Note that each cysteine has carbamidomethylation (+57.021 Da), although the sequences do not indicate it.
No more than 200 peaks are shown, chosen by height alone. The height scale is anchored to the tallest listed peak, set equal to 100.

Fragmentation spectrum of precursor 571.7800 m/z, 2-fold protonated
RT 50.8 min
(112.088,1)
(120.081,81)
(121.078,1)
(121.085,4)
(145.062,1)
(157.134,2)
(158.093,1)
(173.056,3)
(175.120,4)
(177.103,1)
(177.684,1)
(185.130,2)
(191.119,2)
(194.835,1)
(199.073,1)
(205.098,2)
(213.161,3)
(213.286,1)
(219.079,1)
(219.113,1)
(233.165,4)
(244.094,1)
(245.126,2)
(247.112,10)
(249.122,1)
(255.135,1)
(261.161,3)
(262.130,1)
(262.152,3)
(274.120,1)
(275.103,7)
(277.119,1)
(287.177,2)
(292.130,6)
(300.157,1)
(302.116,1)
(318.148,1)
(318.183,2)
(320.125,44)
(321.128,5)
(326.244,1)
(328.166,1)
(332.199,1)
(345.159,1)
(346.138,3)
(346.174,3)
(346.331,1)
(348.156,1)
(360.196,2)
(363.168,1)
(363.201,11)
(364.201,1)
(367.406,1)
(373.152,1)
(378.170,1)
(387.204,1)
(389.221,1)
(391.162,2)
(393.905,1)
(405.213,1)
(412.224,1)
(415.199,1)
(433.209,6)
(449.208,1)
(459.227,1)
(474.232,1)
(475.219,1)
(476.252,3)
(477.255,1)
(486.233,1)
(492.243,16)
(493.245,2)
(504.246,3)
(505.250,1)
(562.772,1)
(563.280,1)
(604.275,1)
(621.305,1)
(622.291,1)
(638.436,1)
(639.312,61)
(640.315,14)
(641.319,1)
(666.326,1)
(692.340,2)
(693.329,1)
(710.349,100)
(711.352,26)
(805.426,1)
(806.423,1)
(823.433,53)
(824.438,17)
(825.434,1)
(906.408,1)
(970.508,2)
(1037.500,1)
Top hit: DGFLAFQ[Deamidated]TSR - 0.99
Elemental formula: C51H75N13O17 | Monoisotopic mass: 1141.5404 Da | Mass error: +4.4 ppm | Cleavages seen: 8 of 9 | Protein's organism: Homo sapiens
Identified fragments: [(710.349, "y6"), (120.081, "immonium F"), (639.312, "y5"), (823.433, "y7"), (320.125, "b3"), (711.352, "y6 M+1"), (824.438, "y7 M+1"), (492.243, "y4"), (640.315, "y5 M+1"), (363.201, "y3"), (433.209, "b4"), (292.130, "a3"), (321.128, "b3 M+1"), (175.120, "y1"), (233.165, "internal FL-CO"), (121.085, "immonium F M+1"), (173.056, "b2"), (261.161, "internal FL"), (262.152, "y2"), (504.246, "b5"), (346.174, "y3-NH3"), (476.252, "a5"), (318.183, "internal GFL"), (493.245, "y4 M+1"), (185.130, "internal LA"), (692.340, "y6-H2O"), (157.134, "internal LA-CO"), (245.126, "y2-NH3"), (970.508, "y8"), (205.098, "internal GF"), (191.119, "internal AF-CO"), (693.329, "y6-NH3"), (277.119, "internal FQ[Deamidated]"), (332.199, "internal FLA"), (474.232, "y4-H2O"), (415.199, "b4-H2O"), (302.116, "b3-H2O"), (177.103, "internal GF-CO"), (219.113, "internal AF"), (621.305, "y5-H2O"), (405.213, "a4"), (622.291, "y5-NH3"), (158.093, "y1-NH3"), (562.772, "precursor-H2O++"), (145.062, "a2"), (825.434, "y7 M+2"), (475.219, "y4-NH3"), (805.426, "y7-H2O"), (412.224, "y7++"), (806.423, "y7-H2O M+1"), (389.221, "internal GFLA"), (477.255, "a5 M+1"), (348.156, "internal AFQ[Deamidated]"), (112.088, "immonium R-NH3"), (505.250, "b5 M+1"), (364.201, "y3 M+1"), (641.319, "y5 M+2"), (249.122, "internal FQ[Deamidated]-CO"), (486.233, "b5-H2O"), (378.170, "internal FQ[Deamidated]T")]

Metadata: This sample is of Homo sapiens origin. Cleavage enzyme: trypsin. Fragmentation by HCD.